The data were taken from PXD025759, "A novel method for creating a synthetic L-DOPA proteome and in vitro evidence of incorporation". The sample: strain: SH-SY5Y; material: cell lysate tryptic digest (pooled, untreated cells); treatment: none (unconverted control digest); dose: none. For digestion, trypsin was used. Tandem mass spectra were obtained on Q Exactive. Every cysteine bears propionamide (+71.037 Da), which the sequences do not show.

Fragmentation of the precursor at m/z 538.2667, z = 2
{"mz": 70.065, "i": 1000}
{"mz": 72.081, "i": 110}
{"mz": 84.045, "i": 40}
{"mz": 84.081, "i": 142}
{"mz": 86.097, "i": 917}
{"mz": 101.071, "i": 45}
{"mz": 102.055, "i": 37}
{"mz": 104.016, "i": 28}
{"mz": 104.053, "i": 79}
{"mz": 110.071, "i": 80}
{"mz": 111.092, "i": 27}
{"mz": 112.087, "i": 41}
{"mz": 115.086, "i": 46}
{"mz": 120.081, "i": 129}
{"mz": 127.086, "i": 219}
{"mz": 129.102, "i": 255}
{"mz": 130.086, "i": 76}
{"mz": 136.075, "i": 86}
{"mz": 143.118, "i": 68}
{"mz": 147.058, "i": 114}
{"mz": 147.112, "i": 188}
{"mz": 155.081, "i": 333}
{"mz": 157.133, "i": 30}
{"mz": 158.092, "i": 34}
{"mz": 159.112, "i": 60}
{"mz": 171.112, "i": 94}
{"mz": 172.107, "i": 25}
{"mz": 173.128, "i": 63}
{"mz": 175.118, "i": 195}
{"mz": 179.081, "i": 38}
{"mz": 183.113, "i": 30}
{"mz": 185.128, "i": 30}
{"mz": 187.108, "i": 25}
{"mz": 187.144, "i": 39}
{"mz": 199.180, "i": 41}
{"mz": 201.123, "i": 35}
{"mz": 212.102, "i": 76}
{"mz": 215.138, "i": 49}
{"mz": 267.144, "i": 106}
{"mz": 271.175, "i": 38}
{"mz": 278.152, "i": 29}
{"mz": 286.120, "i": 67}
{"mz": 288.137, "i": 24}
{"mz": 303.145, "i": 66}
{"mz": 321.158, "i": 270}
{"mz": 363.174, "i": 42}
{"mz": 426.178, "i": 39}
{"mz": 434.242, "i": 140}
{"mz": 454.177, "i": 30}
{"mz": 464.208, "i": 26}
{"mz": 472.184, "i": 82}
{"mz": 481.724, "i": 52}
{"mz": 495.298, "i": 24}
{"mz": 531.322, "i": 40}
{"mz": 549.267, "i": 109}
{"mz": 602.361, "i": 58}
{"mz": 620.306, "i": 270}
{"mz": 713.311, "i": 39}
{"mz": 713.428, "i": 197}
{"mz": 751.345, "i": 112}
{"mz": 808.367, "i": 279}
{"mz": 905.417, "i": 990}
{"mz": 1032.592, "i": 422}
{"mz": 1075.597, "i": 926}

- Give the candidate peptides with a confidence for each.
  LGPGMADICK (almost certain)

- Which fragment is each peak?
  imm P 70.065
y8 905.417
imm L/I 86.097
internal GP 155.081
y7 808.367
y2 321.158
y5 620.306
y1-H2O 129.102
internal GP-CO 127.086
y1 147.112
imm K-NH3 84.081
y3 434.242
y6 751.345
y4 549.267
b2 171.112
internal PGMAD 472.184
imm M 104.053
y1-NH3 130.086
internal GPG 212.102
a2 143.118
internal PGM 286.120
y2-H2O 303.145
y9^2+ 481.724
internal IC 288.137

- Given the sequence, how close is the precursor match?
  Calculation gives m/z 538.2674, hence an error of -1.2 ppm.